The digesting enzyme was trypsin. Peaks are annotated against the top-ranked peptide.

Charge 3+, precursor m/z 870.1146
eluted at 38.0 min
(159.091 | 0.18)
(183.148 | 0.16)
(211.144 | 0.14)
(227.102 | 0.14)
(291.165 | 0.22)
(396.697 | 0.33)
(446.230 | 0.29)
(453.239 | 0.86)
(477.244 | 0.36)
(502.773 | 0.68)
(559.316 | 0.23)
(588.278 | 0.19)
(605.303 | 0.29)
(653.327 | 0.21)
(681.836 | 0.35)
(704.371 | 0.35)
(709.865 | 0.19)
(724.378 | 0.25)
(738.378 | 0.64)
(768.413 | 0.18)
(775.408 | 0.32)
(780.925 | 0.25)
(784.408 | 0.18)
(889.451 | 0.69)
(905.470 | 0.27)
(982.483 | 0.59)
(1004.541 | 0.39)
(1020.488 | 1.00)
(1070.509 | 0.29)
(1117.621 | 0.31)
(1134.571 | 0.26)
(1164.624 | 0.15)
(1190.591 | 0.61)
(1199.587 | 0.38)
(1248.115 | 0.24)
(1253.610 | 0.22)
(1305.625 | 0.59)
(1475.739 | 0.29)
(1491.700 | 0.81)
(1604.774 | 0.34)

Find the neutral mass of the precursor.
2607.322 Da, from (m/z − 1.00728) × 3.

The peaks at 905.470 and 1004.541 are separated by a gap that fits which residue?
Gap 99.071: valine (V), residue mass 99.068.

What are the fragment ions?
Imm-W 159.091, a(2) 183.148, b(2) 211.144, internal PE 227.102, y(3) 291.165, b(8)^2 453.239, y(4) 477.244, b(9)^2 502.773, b(10)^2 559.316, y(5)-NH3 588.278, y(5) 605.303, y(6) 704.371, b(12)^2 709.865, b(13)^2 738.378, b(7) 768.413, y(7) 775.408, y(8) 889.451, b(8) 905.470, b(9) 1004.541, y(9) 1020.488, b(10) 1117.621, y(11) 1190.591, y(21)^2 1199.587, y(22)^2 1248.115, y(12) 1305.625, b(13) 1475.739, y(13) 1491.700, y(14) 1604.774

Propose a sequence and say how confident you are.
  LPETEVVHVIWDGIMNAVQWSGK (prob. 99%)

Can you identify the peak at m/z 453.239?
The peak at m/z 453.239 is the ion b(8)^2, which here means the first 8 residues (LPETEVVH), charge 2+.

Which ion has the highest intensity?
Peak m/z 1020.488 -> y(9): the last 9 residues (MNAVQWSGK), charge 1+.

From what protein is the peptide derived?
(thale cress) hypothetical protein (AT9943_LOCUS4660, A0A7G2E065), residues 468 to 490 (shared; other genes: 3).

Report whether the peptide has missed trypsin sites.
No, none.